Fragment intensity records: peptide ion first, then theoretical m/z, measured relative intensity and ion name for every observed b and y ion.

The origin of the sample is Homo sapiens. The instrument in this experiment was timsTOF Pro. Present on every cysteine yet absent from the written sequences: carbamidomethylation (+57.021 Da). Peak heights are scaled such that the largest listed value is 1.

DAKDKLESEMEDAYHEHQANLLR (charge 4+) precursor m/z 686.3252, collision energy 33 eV
187.071 -- 0.21 "b2"
288.203 -- 0.27 "y2"
315.166 -- 0.16 "b3"
400.711 -- 0.23 "b7 2+"
401.287 -- 0.18 "y3"
426.246 -- 0.17 "y7 2+"
430.193 -- 0.34 "b4"
444.227 -- 0.24 "b8 2+"
490.767 -- 0.34 "y8 2+"
508.748 -- 0.52 "b9 2+"
515.330 -- 0.46 "y4"
558.288 -- 0.47 "b5"
559.297 -- 0.48 "y9 2+"
574.269 -- 0.13 "b10 2+"
586.367 -- 0.80 "y5"
638.790 -- 0.17 "b11 2+"
640.828 -- 0.19 "y10 2+"
671.372 -- 0.05 "b6"
676.347 -- 0.51 "y11 2+"
696.303 -- 0.24 "b12 2+"
714.426 -- 0.83 "y6"
731.822 -- 0.12 "b13 2+"
733.860 -- 0.55 "y12 2+"
798.382 -- 1.00 "y13 2+"
800.415 -- 0.20 "b7"
813.354 -- 0.12 "b14 2+"
851.485 -- 0.35 "y7"
863.902 -- 0.19 "y14 2+"
887.447 -- 0.03 "b8"
928.423 -- 0.27 "y15 2+"
946.404 -- 0.28 "b16 2+"
971.939 -- 0.67 "y16 2+"
980.527 -- 0.43 "y8"
1014.934 -- 0.14 "b17 2+"
1016.490 -- 0.20 "b9"
1036.461 -- 0.18 "y17 2+"
1093.003 -- 0.08 "y18 2+"
1117.586 -- 0.03 "y9"
1147.530 -- 0.30 "b10"
1157.050 -- 0.09 "y19 2+"
1214.563 -- 0.09 "y20 2+"
1228.045 -- 0.19 "b21 2+"
1278.611 -- 0.16 "y21 2+"
1280.649 -- 0.08 "y10"

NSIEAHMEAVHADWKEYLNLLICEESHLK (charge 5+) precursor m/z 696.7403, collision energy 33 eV
397.256 -- 0.73 "y3"
444.209 -- 0.18 "b4"
484.288 -- 0.35 "y4"
508.247 -- 0.38 "y8 2+"
515.246 -- 0.06 "b5"
564.790 -- 0.40 "y9 2+"
610.280 -- 0.37 "b11 2+"
613.330 -- 0.47 "y5"
652.305 -- 0.16 "b6"
703.312 -- 0.34 "b13 2+"
742.373 -- 0.51 "y6"
860.399 -- 0.17 "b15 2+"
902.404 -- 1.00 "y7"
944.995 -- 0.28 "y15 2+"
983.425 -- 0.30 "b9"
1015.488 -- 0.65 "y8"
1038.035 -- 0.17 "y16 2+"
1062.994 -- 0.26 "b18 2+"
1120.016 -- 0.38 "b19 2+"
1128.572 -- 0.34 "y9"
1131.067 -- 0.10 "y18 2+"
1176.557 -- 0.29 "b20 2+"
1233.099 -- 0.16 "b21 2+"

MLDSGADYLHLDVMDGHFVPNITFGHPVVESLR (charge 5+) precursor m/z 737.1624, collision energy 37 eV
245.132 -- 0.38 "b2"
288.203 -- 0.46 "y2"
360.159 -- 0.46 "b3"
375.235 -- 0.43 "y3"
400.237 -- 0.48 "y7 2+"
447.191 -- 0.32 "b4"
504.278 -- 0.17 "y4"
570.812 -- 0.40 "y10 2+"
575.249 -- 0.35 "b6"
603.346 -- 0.77 "y5"
621.336 -- 0.45 "y11 2+"
677.878 -- 0.22 "y12 2+"
690.276 -- 0.30 "b7"
702.414 -- 1.00 "y6"
734.899 -- 0.37 "y13 2+"
783.425 -- 0.93 "y14 2+"
799.467 -- 0.94 "y7"
832.960 -- 0.19 "y15 2+"
906.494 -- 0.36 "y16 2+"
936.526 -- 0.10 "y8"
993.548 -- 0.24 "y9"
1058.977 -- 0.47 "b19 2+"
1126.568 -- 0.36 "y20 2+"
1140.616 -- 0.45 "y10"
1216.567 -- 0.50 "b11"
1241.664 -- 0.19 "y11"

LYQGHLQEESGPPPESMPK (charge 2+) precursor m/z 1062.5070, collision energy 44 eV
462.235 -- 1.00 "b4"
462.238 -- 0.45 "y4"
591.281 -- 0.15 "y5"
599.294 -- 0.90 "b5"
688.333 -- 0.72 "y6"
712.378 -- 0.58 "b6"
785.386 -- 0.55 "y7"
882.439 -- 0.40 "y8"
939.460 -- 0.15 "y9"
969.479 -- 0.37 "b8"
1026.492 -- 0.34 "y10"
1155.535 -- 0.82 "y11"
1242.575 -- 0.15 "b11"
1412.636 -- 0.70 "y13"

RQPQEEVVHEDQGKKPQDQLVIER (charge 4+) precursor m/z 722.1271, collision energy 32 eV
285.167 -- 0.19 "b2"
304.162 -- 0.31 "y2"
320.164 -- 0.23 "b5 2+"
384.685 -- 0.51 "b6 2+"
417.246 -- 0.32 "y3"
434.220 -- 0.85 "b7 2+"
483.754 -- 0.30 "b8 2+"
510.278 -- 0.52 "b4"
516.314 -- 0.32 "y4"
549.301 -- 1.00 "y9 2+"
552.283 -- 0.66 "b9 2+"
613.349 -- 0.18 "y10 2+"
616.805 -- 0.18 "b10 2+"
629.398 -- 0.36 "y5"
639.321 -- 0.29 "b5"
674.318 -- 0.45 "b11 2+"
705.907 -- 0.53 "y12 2+"
738.347 -- 0.38 "b12 2+"
757.457 -- 0.54 "y6"
766.858 -- 0.30 "b13 2+"
768.363 -- 0.55 "b6"
769.936 -- 0.47 "y13 2+"
827.450 -- 0.31 "y14 2+"
830.906 -- 0.34 "b14 2+"
867.432 -- 0.37 "b7"
872.484 -- 0.61 "y7"
891.971 -- 0.53 "y15 2+"
894.953 -- 0.45 "b15 2+"
960.500 -- 0.15 "y16 2+"
966.500 -- 0.82 "b8"
1000.542 -- 0.66 "y8"
1007.509 -- 0.08 "b17 2+"
1010.035 -- 0.25 "y17 2+"
1059.569 -- 0.30 "y18 2+"
1097.595 -- 0.26 "y9"
1103.559 -- 0.36 "b9"
1232.602 -- 0.09 "b10"

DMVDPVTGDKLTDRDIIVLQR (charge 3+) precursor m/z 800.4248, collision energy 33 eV
247.075 -- 0.33 "b2"
303.178 -- 0.37 "y2"
346.143 -- 0.39 "b3"
461.170 -- 0.59 "b4"
506.817 -- 1.00 "y8 2+"
515.330 -- 0.19 "y4"
558.223 -- 0.40 "b5"
628.414 -- 0.19 "y5"
657.291 -- 0.18 "b6"
671.396 -- 0.79 "y11 2+"
735.444 -- 0.78 "y12 2+"
741.498 -- 0.20 "y6"
758.339 -- 0.25 "b7"
772.375 -- 0.80 "b14 2+"
815.360 -- 0.36 "b8"
821.468 -- 0.79 "y14 2+"
829.888 -- 0.10 "b15 2+"
871.992 -- 0.54 "y15 2+"
921.526 -- 0.48 "y16 2+"
970.052 -- 0.61 "y17 2+"
1012.626 -- 0.12 "y8"
1027.566 -- 0.48 "y18 2+"
1049.048 -- 0.26 "b19 2+"
1077.100 -- 0.24 "y19 2+"

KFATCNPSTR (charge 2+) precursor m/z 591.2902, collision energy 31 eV
276.167 -- 0.28 "y2"
276.171 -- 0.32 "b2"
347.208 -- 0.19 "b3"
448.255 -- 0.22 "b4"
460.251 -- 0.71 "y4"
574.294 -- 0.41 "y5"
608.286 -- 0.10 "b5"
722.329 -- 0.29 "b6"
734.325 -- 0.40 "y6"
835.373 -- 0.44 "y7"
906.410 -- 1.00 "y8"
906.414 -- 0.50 "b8"
1007.461 -- 0.08 "b9"
1053.478 -- 0.27 "y9"

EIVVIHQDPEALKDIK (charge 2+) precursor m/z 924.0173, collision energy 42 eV
243.134 -- 0.12 "b2"
260.197 -- 0.88 "y2"
342.202 -- 0.98 "b3"
375.224 -- 0.68 "y3"
441.271 -- 0.94 "b4"
503.319 -- 0.33 "y4"
554.355 -- 0.88 "b5"
616.403 -- 0.46 "y5"
687.440 -- 0.16 "y6"
691.414 -- 1.00 "b6"
819.472 -- 0.50 "b7"
913.535 -- 0.95 "y8"
934.499 -- 0.59 "b8"
1028.562 -- 0.12 "y9"
1156.621 -- 0.27 "y10"
1160.595 -- 0.13 "b10"
1293.680 -- 0.68 "y11"
1406.764 -- 0.27 "y12"
1472.811 -- 0.65 "b13"
1587.838 -- 0.24 "b14"

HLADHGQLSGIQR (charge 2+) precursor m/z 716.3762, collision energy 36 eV
251.150 -- 1.00 "b2"
303.178 -- 0.39 "y2"
322.187 -- 0.33 "b3"
416.262 -- 0.67 "y3"
437.214 -- 0.85 "b4"
473.283 -- 0.12 "y4"
560.315 -- 0.35 "y5"
574.273 -- 0.28 "b5"
631.295 -- 0.55 "b6"
673.399 -- 0.70 "y6"
759.353 -- 0.43 "b7"
801.458 -- 0.42 "y7"
858.479 -- 0.24 "y8"
872.437 -- 0.40 "b8"
959.469 -- 0.46 "b9"
995.538 -- 0.46 "y9"
1110.565 -- 0.11 "y10"
1129.575 -- 0.31 "b11"
1181.602 -- 0.49 "y11"
1294.686 -- 0.26 "y12"

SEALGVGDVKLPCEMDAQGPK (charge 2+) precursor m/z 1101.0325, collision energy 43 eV
301.187 -- 1.00 "y3"
401.203 -- 0.61 "b4"
458.225 -- 0.69 "b5"
500.283 -- 0.36 "y5"
557.293 -- 0.26 "b6"
729.341 -- 0.14 "b8"
828.410 -- 0.90 "b9"
956.505 -- 0.39 "b10"
1035.423 -- 0.29 "y9"
1069.589 -- 0.14 "b11"
1132.476 -- 0.13 "y10"
1245.560 -- 0.13 "y11"

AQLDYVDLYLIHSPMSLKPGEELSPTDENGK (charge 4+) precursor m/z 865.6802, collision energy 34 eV
200.103 -- 0.74 "b2"
313.187 -- 0.43 "b3"
318.177 -- 1.00 "y3"
380.677 -- 0.37 "y7 2+"
428.214 -- 0.69 "b4"
447.220 -- 0.34 "y4"
562.247 -- 0.41 "y5"
591.277 -- 0.41 "b5"
638.289 -- 0.26 "y12 2+"
663.294 -- 0.82 "y6"
686.815 -- 0.59 "y13 2+"
690.346 -- 0.22 "b6"
750.862 -- 0.35 "y14 2+"
760.347 -- 0.55 "y7"
766.393 -- 0.40 "b13 2+"
805.373 -- 0.27 "b7"
847.379 -- 0.35 "y8"
850.921 -- 0.36 "y16 2+"
916.441 -- 0.22 "y17 2+"
918.457 -- 0.38 "b8"
960.463 -- 0.54 "y9"
964.967 -- 0.95 "y18 2+"
1008.483 -- 0.64 "y19 2+"
1044.545 -- 0.11 "b18 2+"
1077.013 -- 0.53 "y20 2+"
1081.520 -- 0.74 "b9"
1133.555 -- 0.22 "y21 2+"
1190.097 -- 0.13 "y22 2+"
1194.604 -- 0.22 "b10"
1218.548 -- 0.29 "y11"
1275.570 -- 0.11 "y12"
1307.167 -- 0.52 "b23 2+"
1307.688 -- 0.38 "b11"
1328.170 -- 0.12 "y24 2+"
1372.623 -- 0.10 "y13"
1385.684 -- 0.46 "y25 2+"
1435.218 -- 0.29 "y26 2+"
1500.718 -- 0.11 "y14"

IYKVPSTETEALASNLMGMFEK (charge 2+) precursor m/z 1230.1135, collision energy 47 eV
277.155 -- 0.36 "b2"
405.250 -- 0.36 "b3"
423.224 -- 1.00 "y3"
504.318 -- 0.75 "b4"
918.493 -- 0.16 "b8"
1056.485 -- 0.16 "y9"

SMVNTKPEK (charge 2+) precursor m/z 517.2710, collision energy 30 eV
219.080 -- 0.86 "b2"
318.148 -- 0.63 "b3"
373.208 -- 0.63 "y3"
501.303 -- 0.95 "y4"
533.239 -- 1.00 "b5"
602.351 -- 0.53 "y5"
716.394 -- 0.47 "y6"
815.462 -- 0.40 "y7"